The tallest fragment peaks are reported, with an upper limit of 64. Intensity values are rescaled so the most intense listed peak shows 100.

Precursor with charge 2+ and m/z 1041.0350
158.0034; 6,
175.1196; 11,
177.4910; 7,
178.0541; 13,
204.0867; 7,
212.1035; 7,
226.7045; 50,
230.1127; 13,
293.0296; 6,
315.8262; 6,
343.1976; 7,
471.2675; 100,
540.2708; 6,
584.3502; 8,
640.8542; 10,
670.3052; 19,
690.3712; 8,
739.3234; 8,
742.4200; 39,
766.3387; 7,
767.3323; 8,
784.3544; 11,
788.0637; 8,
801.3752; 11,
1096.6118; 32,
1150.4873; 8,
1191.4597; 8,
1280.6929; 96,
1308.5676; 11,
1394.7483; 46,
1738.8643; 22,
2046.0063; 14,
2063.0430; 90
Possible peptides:
1. QTITNENPSGPSLGTIPQAR	90%
PTMs: none | Molecular formula: C87H145N27O32 | Precursor error: +0.3 ppm | Bonds covered: 9 of 19 | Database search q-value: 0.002 | Protein match: E3 ubiquitin-protein ligase HERC2 (HERC2, O95714) | Protein's organism: Homo sapiens | Precursor neutral mass: 2080.055 Da | Peptide ends: one end was not made by the enzyme
Annotated peaks:
y(1)	175.1196
b(2)-H2O	212.1035
b(2)	230.1127
b(3)	343.1976
y(4)	471.2675
b(5)-H2O	540.2708
y(5)	584.3502
y(13) 2+	640.8542
b(6)-NH3	670.3052
y(7)	742.4200
b(7)-NH3	784.3544
b(7)	801.3752
y(11)	1096.6118
y(13)	1280.6929
y(14)	1394.7483
y(17)	1738.8643

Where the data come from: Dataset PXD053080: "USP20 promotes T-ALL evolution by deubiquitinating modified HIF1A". Source organism: Homo sapiens. Sample details: material: cell lysate immunoprecipitate; genotype: USP20-Flag overexpression; treatment: anti-Flag (USP20-Flag) pull-down. The proteins were cleaved with trypsin. The instrument used was Orbitrap Exploris 480. Fragment peaks have been charge-reduced to 1+ wherever their charge could be determined.